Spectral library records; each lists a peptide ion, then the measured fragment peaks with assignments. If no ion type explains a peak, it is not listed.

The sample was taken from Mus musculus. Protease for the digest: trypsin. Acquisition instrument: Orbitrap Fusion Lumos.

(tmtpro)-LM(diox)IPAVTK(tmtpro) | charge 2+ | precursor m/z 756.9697
```text
305.21,291 cleaved tag
390.30,112 a1
418.30,333 b1
451.32,381 y1
552.37,360 y2
581.33,818 b2
651.44,161 y3
666.42,308 a3
694.41,563 b3
722.48,89 y4
819.53,999 y5
862.50,183 b5
933.58,87 a6
961.57,291 b6
1062.61,88 b7
1095.64,152 y7
```
How sure: probable

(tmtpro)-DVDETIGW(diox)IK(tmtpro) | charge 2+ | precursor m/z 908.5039
```text
305.21,616 cleaved tag
420.24,699 b1
451.32,999 y1
519.31,156 b2
564.40,222 y2
634.33,590 b3
763.38,230 b4
765.44,246 y3-NH3
782.47,107 y3
836.43,86 a5
839.49,420 y4
846.42,159 b5-H2O
864.42,389 b5
952.57,106 y5
959.50,87 b6-H2O
977.51,215 b6
1034.53,140 b7
1182.67,93 y7
1252.59,181 b8
```
How sure: probable

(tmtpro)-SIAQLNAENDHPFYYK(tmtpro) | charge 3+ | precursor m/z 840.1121
```text
110.07,341 imm H
200.10,36 internal AQ
201.09,114 internal AE
217.13,78 internal PF-CO
235.12,59 internal HP
245.13,99 internal PF
305.21,142 cleaved tag
367.14,36 internal NDH
392.25,189 b1
408.19,66 internal PFY
451.32,391 y1
477.33,44 a2
487.32,34 b2-H2O
505.33,200 b2
576.37,243 b3
614.38,348 y2
704.42,456 b4
777.44,332 y3
817.51,282 b5
924.51,193 y4
931.55,175 b6
963.47,30 y13-NH3^2
1002.59,210 b7
1021.57,999 y5
1131.63,120 b8
1158.62,94 y6
1245.67,62 b9
1343.67,80 b10-NH3
1360.70,340 b10
1387.69,71 y8
1469.76,164 a11
1480.74,44 b11-NH3
1497.76,223 b11
1587.77,34 y10
1701.81,50 y11
1713.88,34 a13
1741.87,46 b13
1876.94,31 a14
1904.94,50 b14
2068.00,37 b15
```
How sure: confident

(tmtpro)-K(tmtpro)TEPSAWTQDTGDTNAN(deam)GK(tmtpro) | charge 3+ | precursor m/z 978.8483
```text
159.09,80 imm W
230.11,36 internal TQ
305.21,151 cleaved tag
345.14,74 internal TQD
369.26,47 b1^2
451.32,178 y1
508.34,999 y2
532.83,42 b4^2
602.86,62 b6-H2O^2
606.34,36 y3-NH3
623.37,622 y3
694.40,317 y4
709.52,41 a1
737.52,175 b1
808.45,127 y5
838.56,76 b2
909.49,191 y6
939.61,47 a3
956.00,37 b12^2
967.60,588 b3
1081.54,131 y8
1123.69,40 a5
1151.69,187 b5
1165.57,42 y9-NH3
1182.59,100 y9
1194.73,59 a6
1222.73,396 b6
1297.61,66 y10
1380.81,163 a7
1408.81,111 b7
1491.84,76 b8-H2O
1509.85,110 b8
1637.92,53 b9
1752.94,133 b10
2026.02,61 b13
```
How sure: confident

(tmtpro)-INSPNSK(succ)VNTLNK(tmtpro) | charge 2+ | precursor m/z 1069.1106
```text
212.10,72 internal PN
299.13,88 internal NSP
305.21,823 cleaved tag
390.30,533 a1
418.30,999 b1
451.32,665 y1
504.34,73 a2
527.24,108 internal PNSK(succ)
532.34,744 b2
548.33,67 y2-NH3
565.36,596 y2
591.38,245 a3
601.36,84 b3-H2O
619.37,743 b3
626.32,92 internal PNSK(succ)V
678.45,334 y3
740.35,63 internal PNSK(succ)VN
761.48,45 y4-H2O
779.49,273 y4
830.47,184 b5
875.52,45 y5-H2O
889.50,70 a6
893.53,537 y5
917.50,268 b6
992.60,273 y6
1117.62,60 a7
1127.60,72 b7-H2O
1145.61,263 b7
1220.72,71 y7
1227.66,47 b8-NH3
1244.68,207 b8
1290.72,51 y8-NH3
1358.71,118 b9
1441.76,48 b10-H2O
1501.82,73 y10-NH3
1518.84,83 y10
1555.84,59 b11-NH3
```
How sure: probable

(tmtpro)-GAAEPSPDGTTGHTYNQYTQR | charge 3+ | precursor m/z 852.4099
```text
110.07,246 imm H
158.09,26 y1-NH3
167.09,70 internal GH-CO
175.12,160 y1
185.09,143 internal PS
195.09,80 internal GH
213.09,112 internal PD
270.11,77 internal PDG
286.15,42 y2-NH3
303.18,62 y2
305.21,110 cleaved tag
362.24,60 b1
387.20,40 y3-NH3
397.17,51 internal PSPD
404.22,85 y3
433.27,254 b2
504.31,349 b3
567.29,91 y4
605.36,129 a4
605.78,72 y9^2
633.35,999 b4
634.30,54 y10^2
675.81,39 y11-H2O^2
695.35,96 y5
730.41,56 b5
754.85,66 y13-H2O^2
789.44,112 a6
792.38,55 b14^2
799.43,74 b6-H2O
809.39,207 y6
817.44,351 b6
961.93,54 y17^2
972.45,402 y7
1029.51,73 b8
1055.48,45 y8-H2O
1073.50,580 y8
1192.55,87 y9-H2O
1210.56,201 y9
1267.58,336 y10
1345.65,59 b12
1368.63,195 y11
1526.70,241 y13
1641.72,47 y14
1720.76,70 y15-H2O
1738.78,185 y15
1922.87,86 y17
```
How sure: confident